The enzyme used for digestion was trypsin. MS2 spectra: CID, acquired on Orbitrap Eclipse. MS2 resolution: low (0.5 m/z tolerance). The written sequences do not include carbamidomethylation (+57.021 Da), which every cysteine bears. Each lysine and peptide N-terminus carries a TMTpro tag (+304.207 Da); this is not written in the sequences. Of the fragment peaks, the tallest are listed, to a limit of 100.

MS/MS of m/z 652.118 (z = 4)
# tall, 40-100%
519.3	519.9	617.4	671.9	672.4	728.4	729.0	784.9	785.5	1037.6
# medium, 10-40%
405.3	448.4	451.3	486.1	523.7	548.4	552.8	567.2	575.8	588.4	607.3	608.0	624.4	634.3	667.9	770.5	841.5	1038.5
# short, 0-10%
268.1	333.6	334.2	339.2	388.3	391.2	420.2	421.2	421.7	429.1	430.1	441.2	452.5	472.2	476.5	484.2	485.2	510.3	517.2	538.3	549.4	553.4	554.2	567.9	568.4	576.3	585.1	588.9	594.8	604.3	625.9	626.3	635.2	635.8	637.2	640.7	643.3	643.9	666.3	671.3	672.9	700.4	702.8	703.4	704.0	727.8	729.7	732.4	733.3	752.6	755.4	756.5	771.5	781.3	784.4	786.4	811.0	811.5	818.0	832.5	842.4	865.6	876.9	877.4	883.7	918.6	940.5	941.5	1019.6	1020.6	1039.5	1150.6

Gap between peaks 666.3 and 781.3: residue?
Observed difference: 115.0. Matching residue: aspartate (D). Residue mass: 115.0.

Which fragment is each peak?
y3 +EHR at 441.2, y6 +TDL at 770.5, y7 +A at 841.5, y8 +V at 940.5, y9 +P at 1037.6, y9(2+) at 519.3, y10 +I at 1150.6, y10(2+) at 575.8, b1 +D at 420.2, b2 +F at 567.2, b3 +V at 666.3, b4 +D at 781.3, b5(2+) +K at 607.3, b6(2+) +E at 671.9, b7(2+) +I at 728.4, b8(2+) +I at 784.9, y6 iso1 at 771.5, y7 iso1 at 842.4, y8 iso1 at 941.5, y9 iso1 at 1038.5

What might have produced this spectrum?
- DFVDKEIIPVATDLEHR [0.99]

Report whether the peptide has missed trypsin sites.
1 altogether: after K5.

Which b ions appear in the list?
b1, b2, b3, b4, b5, b6, b7 and b8.

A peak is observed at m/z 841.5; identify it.
It is y7 at m/z 841.5: the last 7 residues (ATDLEHR), charge 1+.